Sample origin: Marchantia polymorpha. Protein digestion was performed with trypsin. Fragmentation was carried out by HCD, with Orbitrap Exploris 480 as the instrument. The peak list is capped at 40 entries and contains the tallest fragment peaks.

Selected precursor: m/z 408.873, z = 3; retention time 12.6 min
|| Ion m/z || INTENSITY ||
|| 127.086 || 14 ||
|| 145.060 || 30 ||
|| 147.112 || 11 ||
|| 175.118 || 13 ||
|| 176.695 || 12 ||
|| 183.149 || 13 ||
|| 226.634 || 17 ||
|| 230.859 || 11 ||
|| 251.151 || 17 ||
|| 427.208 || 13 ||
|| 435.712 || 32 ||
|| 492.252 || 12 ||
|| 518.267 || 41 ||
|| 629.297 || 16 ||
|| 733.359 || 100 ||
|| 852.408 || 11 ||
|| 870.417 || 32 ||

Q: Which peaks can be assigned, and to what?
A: {"y1": 175.118, "y4": 518.267, "y6": 733.359, "y7": 870.417, "y7++": 435.712, "b2": 145.060, "b5": 492.252, "y5-NH3": 629.297, "y7-H2O": 852.408, "int(LH)": 251.151}

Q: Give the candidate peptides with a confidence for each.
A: SGPLHSQSQQR, firm

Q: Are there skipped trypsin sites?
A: It has none.

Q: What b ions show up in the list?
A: b2 and b5.